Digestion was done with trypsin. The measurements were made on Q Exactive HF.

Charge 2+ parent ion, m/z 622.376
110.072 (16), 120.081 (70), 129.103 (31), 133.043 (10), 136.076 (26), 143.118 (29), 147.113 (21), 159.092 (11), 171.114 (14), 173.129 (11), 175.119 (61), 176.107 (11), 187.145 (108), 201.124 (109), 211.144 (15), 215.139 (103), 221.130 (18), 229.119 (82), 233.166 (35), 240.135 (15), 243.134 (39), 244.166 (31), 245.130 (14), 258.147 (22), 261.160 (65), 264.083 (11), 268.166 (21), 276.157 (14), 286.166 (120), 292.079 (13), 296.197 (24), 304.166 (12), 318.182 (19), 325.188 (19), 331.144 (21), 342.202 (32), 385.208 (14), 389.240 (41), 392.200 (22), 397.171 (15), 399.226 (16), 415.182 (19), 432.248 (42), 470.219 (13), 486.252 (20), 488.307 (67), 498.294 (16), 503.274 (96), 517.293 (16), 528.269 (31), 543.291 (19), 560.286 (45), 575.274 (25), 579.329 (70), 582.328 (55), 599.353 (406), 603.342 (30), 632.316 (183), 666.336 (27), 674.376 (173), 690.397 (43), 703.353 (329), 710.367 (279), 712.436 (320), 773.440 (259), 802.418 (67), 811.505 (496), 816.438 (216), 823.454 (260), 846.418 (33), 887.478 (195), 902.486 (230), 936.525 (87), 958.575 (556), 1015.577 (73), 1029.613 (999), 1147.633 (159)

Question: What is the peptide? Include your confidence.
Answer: {"TLAFVLPVVER": "confident"}

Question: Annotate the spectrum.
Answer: 1029.613 -> y9+; 958.575 -> y8+; 811.505 -> y7+; 599.353 -> y5+; 712.436 -> y6+; 201.124 -> int. VE-CO; 187.145 -> a2+; 215.139 -> b2+; 229.119 -> int. VE; 120.081 -> immonium F; 175.119 -> y1+; 582.328 -> y5-NH3+; 296.197 -> int. PVV; 268.166 -> b3-H2O+; 318.182 -> int. AFV; 211.144 -> int. LP; 304.166 -> y2+
Another precursor seems to contribute: AVC[Carbamidomethyl]MLSNTTAIAEAWAR (3+), giving 171.114 -> b2+; 331.144 -> b3+; 503.274 -> y4+; 575.274 -> b5+; 632.316 -> y5+; 703.353 -> y6+; 816.438 -> y7+; 887.478 -> y8+